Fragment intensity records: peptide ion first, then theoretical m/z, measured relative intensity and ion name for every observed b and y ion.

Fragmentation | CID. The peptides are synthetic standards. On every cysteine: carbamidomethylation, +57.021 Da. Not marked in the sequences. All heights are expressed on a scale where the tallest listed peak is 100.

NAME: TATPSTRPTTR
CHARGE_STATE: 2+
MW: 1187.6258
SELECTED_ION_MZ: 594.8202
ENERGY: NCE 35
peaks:
1016.548 <7%> [y(9)+]
1014.521 <32%> [b(10)+]
915.501 <17%> [y(8)+]
913.474 <4%> [b(9)+]
818.448 <5%> [y(7)+]
812.426 <7%> [b(8)+]
731.416 <13%> [y(6)+]
715.373 <48%> [b(7)+]
630.368 <5%> [y(5)+]
559.272 <12%> [b(6)+]
544.296 <28%> [y(10)++]
508.778 <61%> [y(9)++]
507.764 <6%> [b(10)++]
474.267 <80%> [y(4)+]
458.254 <100%> [y(8)++]
458.225 <100%> [b(5)+]
457.241 <7%> [b(9)++]
406.717 <5%> [b(8)++]
377.214 <2%> [y(3)+]
366.212 <12%> [y(6)++]
358.190 <1%> [b(7)++]
276.167 <7%> [y(2)+]
274.140 <17%> [b(3)+]
175.119 <10%> [y(1)+]
173.092 <7%> [b(2)+]
END

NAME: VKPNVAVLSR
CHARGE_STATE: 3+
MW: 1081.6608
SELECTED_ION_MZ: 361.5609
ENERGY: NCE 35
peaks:
821.524 <1%> [b(8)+]
708.440 <6%> [b(7)+]
644.409 <1%> [y(6)+]
609.372 <18%> [b(6)+]
545.341 <11%> [y(5)+]
538.335 <16%> [b(5)+]
492.303 <3%> [y(9)++]
474.303 <100%> [y(4)+]
454.782 <2%> [b(9)++]
439.266 <1%> [b(4)+]
428.256 <15%> [y(8)++]
411.266 <10%> [b(8)++]
375.235 <66%> [y(3)+]
354.724 <17%> [b(7)++]
325.223 <1%> [b(3)+]
322.708 <1%> [y(6)++]
305.190 <71%> [b(6)++]
273.174 <10%> [y(5)++]
269.671 <10%> [b(5)++]
262.151 <24%> [y(2)+]
237.655 <19%> [y(4)++]
228.171 <4%> [b(2)+]
220.137 <1%> [b(4)++]
188.121 <6%> [y(3)++]
175.119 <4%> [y(1)+]
163.115 <1%> [b(3)++]
END

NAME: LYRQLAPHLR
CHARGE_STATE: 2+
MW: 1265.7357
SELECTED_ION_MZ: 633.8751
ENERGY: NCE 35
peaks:
1153.659 <1%> [y(9)+]
1092.631 <69%> [b(9)+]
990.596 <1%> [y(8)+]
979.547 <34%> [b(8)+]
842.488 <9%> [b(7)+]
834.494 <100%> [y(7)+]
745.436 <89%> [b(6)+]
706.436 <51%> [y(6)+]
674.398 <17%> [b(5)+]
593.352 <77%> [y(5)+]
577.333 <20%> [y(9)++]
561.314 <20%> [b(4)+]
546.819 <31%> [b(9)++]
522.315 <99%> [y(4)+]
495.801 <25%> [y(8)++]
490.277 <69%> [b(8)++]
433.256 <42%> [b(3)+]
425.262 <6%> [y(3)+]
421.748 <6%> [b(7)++]
373.221 <6%> [b(6)++]
297.180 <1%> [y(5)++]
288.203 <11%> [y(2)+]
277.155 <8%> [b(2)+]
END

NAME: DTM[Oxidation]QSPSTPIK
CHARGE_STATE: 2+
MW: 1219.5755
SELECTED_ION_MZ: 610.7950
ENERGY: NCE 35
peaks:
1074.477 <13%> [b(10)+]
1004.508 <5%> [y(9)+]
961.393 <1%> [b(9)+]
864.340 <30%> [b(8)+]
857.473 <39%> [y(8)+]
763.293 <6%> [b(7)+]
729.414 <61%> [y(7)+]
676.261 <2%> [b(6)+]
642.382 <100%> [y(6)+]
579.208 <69%> [b(5)+]
553.282 <16%> [y(10)++]
545.329 <6%> [y(5)+]
502.758 <68%> [y(9)++]
492.176 <18%> [b(4)+]
458.297 <10%> [y(4)+]
365.211 <1%> [y(7)++]
364.117 <9%> [b(3)+]
357.250 <52%> [y(3)+]
260.197 <2%> [y(2)+]
217.082 <2%> [b(2)+]
END

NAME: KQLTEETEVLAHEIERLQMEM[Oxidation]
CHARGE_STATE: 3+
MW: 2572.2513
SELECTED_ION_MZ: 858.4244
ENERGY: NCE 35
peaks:
1844.888 <1%> [y(15)+]
1750.886 <1%> [b(15)+]
1743.840 <1%> [y(14)+]
1614.798 <1%> [y(13)+]
1515.729 <3%> [y(12)+]
1508.759 <1%> [b(13)+]
1402.645 <6%> [y(11)+]
1379.717 <1%> [b(12)+]
1331.608 <16%> [y(10)+]
1242.658 <21%> [b(11)+]
1223.085 <94%> [y(20)++]
1204.610 <58%> [b(20)++]
1194.549 <22%> [y(9)+]
1171.620 <10%> [b(10)+]
1159.056 <87%> [y(19)++]
1140.089 <60%> [b(19)++]
1102.514 <53%> [y(18)++]
1074.568 <100%> [b(18)++]
1065.507 <34%> [y(8)+]
1058.536 <16%> [b(9)+]
1051.990 <11%> [y(17)++]
1010.539 <70%> [b(17)++]
987.469 <14%> [y(16)++]
959.468 <10%> [b(8)+]
953.997 <33%> [b(16)++]
952.423 <19%> [y(7)+]
922.948 <14%> [y(15)++]
872.424 <4%> [y(14)++]
830.425 <26%> [b(7)+]
823.380 <17%> [y(6)+]
811.425 <25%> [b(14)++]
758.368 <8%> [y(12)++]
754.883 <46%> [b(13)++]
729.378 <9%> [b(6)+]
701.826 <4%> [y(11)++]
690.362 <24%> [b(12)++]
667.279 <16%> [y(5)+]
666.308 <26%> [y(10)++]
600.335 <5%> [b(5)+]
586.314 <3%> [b(10)++]
554.195 <8%> [y(4)+]
533.257 <1%> [y(8)++]
529.772 <4%> [b(9)++]
480.238 <1%> [b(8)++]
476.715 <1%> [y(7)++]
471.293 <3%> [b(4)+]
426.136 <16%> [y(3)+]
412.194 <2%> [y(6)++]
370.245 <3%> [b(3)+]
365.193 <1%> [b(6)++]
295.096 <4%> [y(2)+]
257.161 <1%> [b(2)+]
END